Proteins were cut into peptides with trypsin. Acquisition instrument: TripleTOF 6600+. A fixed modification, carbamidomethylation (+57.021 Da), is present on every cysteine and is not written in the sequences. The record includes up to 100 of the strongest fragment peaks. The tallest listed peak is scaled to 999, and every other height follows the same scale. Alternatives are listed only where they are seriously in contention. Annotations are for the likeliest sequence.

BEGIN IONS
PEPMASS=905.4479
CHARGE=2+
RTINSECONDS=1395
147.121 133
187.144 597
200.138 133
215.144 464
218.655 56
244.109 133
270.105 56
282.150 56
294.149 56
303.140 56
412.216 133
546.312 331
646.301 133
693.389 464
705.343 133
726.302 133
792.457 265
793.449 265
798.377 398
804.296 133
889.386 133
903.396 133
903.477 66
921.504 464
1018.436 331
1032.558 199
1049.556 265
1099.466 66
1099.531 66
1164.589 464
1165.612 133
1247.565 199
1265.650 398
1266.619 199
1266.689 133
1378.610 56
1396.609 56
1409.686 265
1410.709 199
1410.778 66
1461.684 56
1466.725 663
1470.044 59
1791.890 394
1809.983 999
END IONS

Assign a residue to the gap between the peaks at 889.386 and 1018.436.
With a residue mass of 129.043, glutamate (E) matches the gap of 129.050.

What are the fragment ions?
693.389: y6+, 792.457: y7+, 921.504: y8+, 1049.556: y9+, 1164.589: y10+, 1265.650: y11+, 1409.686: y13+, 705.343: y13++, 1466.725: y14+, 798.377: y15++, 646.301: b7+, 889.386: b9+, 1018.436: b10+, 1378.610: b13+, 200.138: y2-H2O+, 903.477: y8-H2O+, 187.144: a2+

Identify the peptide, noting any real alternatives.
* TLEGGSTDQEVFNTLAK, almost certain, 99%

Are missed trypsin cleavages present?
Zero.

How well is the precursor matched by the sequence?
That is an error of +1.1 ppm, since the calculated m/z is 905.4469.

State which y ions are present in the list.
y6, y7, y8, y9, y10, y11, y13, y14 and y15.